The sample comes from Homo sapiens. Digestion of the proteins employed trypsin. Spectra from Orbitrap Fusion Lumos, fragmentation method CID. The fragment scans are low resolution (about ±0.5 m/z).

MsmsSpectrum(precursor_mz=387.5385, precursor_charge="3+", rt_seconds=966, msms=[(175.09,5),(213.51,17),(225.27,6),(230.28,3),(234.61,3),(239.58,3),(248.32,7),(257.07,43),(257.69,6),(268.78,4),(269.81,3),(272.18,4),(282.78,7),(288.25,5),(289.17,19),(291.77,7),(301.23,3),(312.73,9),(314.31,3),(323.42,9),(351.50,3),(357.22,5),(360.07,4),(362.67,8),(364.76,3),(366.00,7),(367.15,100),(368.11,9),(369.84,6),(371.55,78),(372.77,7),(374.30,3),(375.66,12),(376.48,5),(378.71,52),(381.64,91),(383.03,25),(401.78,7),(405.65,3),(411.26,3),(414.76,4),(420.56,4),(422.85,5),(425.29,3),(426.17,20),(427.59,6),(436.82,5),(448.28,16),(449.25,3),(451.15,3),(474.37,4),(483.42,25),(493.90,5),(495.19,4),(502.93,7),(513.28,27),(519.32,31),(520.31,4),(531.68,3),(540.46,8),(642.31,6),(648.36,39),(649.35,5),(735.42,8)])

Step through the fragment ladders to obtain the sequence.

The precursor sits at m/z 387.5385 with charge 3+, so the neutral mass is 1159.594 Da.

Starting from water plus a proton (19.018), the y series reads from the C-terminus:
y1 175.09: +156.07 = R
y2 289.17: +114.08 = N
y3 426.17: +137.00 = H
y4 513.28: +87.11 = S
y5 642.31: +129.03 = E
Taking the last y ion from MH+ leaves 518.29 = perhaps C(+57.02) + E, after taking off the terminal +229.16 (order unknown)

The b series is read from the N-terminus and starts from a proton (1.007):
b1 301.23: +300.22 = A with the terminal +229.16
b2 448.28: +147.05 = F
b3 519.32: +71.04 = A
b4 648.36: +129.04 = E
b5 735.42: +87.06 = S
From the end of the b ladder to the whole peptide (MH+, less water): 407.17 = residues left unassigned

The matching sequence is (+229.16)-AFAESHNR, which has a calculated mass of 1159.594 Da.

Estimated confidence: near certain
Identified fragments: {"y1": 175.09, "y2": 289.17, "y3": 426.17, "y4": 513.28, "y4++": 257.07, "y5": 642.31, "y6++": 357.22, "b1": 301.23, "b2": 448.28, "b3": 519.32, "b4": 648.36, "b5": 735.42, "y2-NH3": 272.18, "y5-H2O++": 312.73, "prec-H2O+++": 381.64, "b2 M+1": 449.25, "b3 M+1": 520.31, "b4 M+1": 649.35}